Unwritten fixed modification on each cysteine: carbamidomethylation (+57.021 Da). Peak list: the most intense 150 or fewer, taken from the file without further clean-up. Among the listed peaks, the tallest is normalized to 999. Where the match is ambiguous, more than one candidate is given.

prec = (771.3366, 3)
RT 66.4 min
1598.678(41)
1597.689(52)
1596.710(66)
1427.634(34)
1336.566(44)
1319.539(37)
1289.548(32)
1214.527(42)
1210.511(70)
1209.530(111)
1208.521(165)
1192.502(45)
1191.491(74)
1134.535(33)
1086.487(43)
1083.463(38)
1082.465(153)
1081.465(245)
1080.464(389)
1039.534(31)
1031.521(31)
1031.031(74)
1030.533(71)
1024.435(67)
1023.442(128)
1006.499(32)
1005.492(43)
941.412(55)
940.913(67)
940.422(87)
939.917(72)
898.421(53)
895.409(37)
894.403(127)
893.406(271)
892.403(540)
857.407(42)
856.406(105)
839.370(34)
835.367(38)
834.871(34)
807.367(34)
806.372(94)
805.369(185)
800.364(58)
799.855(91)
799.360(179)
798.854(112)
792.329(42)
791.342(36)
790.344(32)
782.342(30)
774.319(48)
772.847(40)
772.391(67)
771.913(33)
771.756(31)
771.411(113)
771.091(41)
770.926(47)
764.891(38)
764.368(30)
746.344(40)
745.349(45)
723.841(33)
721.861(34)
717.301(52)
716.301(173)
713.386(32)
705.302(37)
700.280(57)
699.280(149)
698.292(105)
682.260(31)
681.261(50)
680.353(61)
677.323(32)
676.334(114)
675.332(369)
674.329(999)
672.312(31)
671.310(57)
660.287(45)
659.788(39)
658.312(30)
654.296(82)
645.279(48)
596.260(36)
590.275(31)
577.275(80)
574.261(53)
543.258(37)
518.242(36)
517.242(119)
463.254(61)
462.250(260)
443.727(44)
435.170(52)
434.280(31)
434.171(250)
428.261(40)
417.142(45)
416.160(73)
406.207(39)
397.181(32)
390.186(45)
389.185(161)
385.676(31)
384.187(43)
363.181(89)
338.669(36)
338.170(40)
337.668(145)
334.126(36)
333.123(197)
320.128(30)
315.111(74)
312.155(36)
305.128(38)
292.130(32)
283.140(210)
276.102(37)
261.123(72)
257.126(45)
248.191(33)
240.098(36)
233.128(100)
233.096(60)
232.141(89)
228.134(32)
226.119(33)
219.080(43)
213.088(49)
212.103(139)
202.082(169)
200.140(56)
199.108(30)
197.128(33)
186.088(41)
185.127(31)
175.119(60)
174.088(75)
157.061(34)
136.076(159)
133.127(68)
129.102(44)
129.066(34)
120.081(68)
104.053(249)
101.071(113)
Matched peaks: 175.119 y1, 232.141 y2, 363.181 y3, 462.250 y4, 577.275 y5, 674.329 y6, 337.668 y6++, 805.369 y7, 892.403 y8, 1023.442 y9, 1080.464 y10, 1208.521 y11, 1596.710 y14, 798.854 y14++, 939.917 y17++, 202.082 b2, 333.123 b3, 434.171 b4, 716.301 b7, 1289.548 b12, 1191.491 y11-NH3, 659.788 y12-H2O++, 660.287 y12-NH3++, 790.344 y14-NH3++, 315.111 b3-H2O, 416.160 b4-H2O, 417.142 b4-NH3, 698.292 b7-H2O, 699.280 b7-NH3, 1214.527 b11-H2O, 174.088 a2, 305.128 a3, 186.088 int. NA, 199.108 int. TP, 212.103 int. PN, 213.088 int. PD, 219.080 int. SM, 233.096 int. MT, 233.128 int. PY-CO, 257.126 int. QQ, 261.123 int. PY, 276.102 int. GMS, 283.140 int. PNA, 292.130 int. YQ, 312.155 int. PDV, 320.128 int. SMT, 384.187 int. TPNA, 389.185 int. PYQ, 517.242 int. PYQQ, 543.258 int. PNAPY, 574.261 int. PYQQG, 705.302 int. PYQQGM, 101.071 immonium Q, 104.053 immonium M, 136.076 immonium Y, 334.126 b3 13C, 338.170 y6++ 13C, 338.669 y6++ 13C2, 390.186 int. PYQ 13C, 435.170 b4 13C, 463.254 y4 13C, 518.242 int. PYQQ 13C, 675.332 y6 13C, 676.334 y6 13C2, 700.280 b7-NH3 13C, 717.301 b7 13C, 799.360 y14++ 13C, 799.855 y14++ 13C2, 800.364 y14++ 13C3, 806.372 y7 13C, 893.406 y8 13C, 894.403 y8 13C2, 895.409 y8 13C3, 940.422 y17++ 13C, 1081.465 y10 13C, 1082.465 y10 13C2, 1083.463 y10 13C3, 1192.502 y11-NH3 13C, 1209.530 y11 13C
Proposed peptide: NSMTPNAPYQQGMSMPDVMGR, very high, 99%
Modified residues: none; Chemical formula: C94H150N28O32S4; Intensity explained: 75%; Backbone bonds with an ion: 15 of 20; Precursor neutral mass: 2310.988 Da

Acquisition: Derived from Homo sapiens. Sample conditions: extract: whole proteome; method: triplex SILAC (light/medium/heavy), basic reversed-phase fractionation, Q Exactive; silac mix: light DMSO, medium lenalidomide 1 uM, heavy lenalidomide 10 uM; fraction: 08. Digestion was done with trypsin. Tandem mass spectra were obtained by HCD.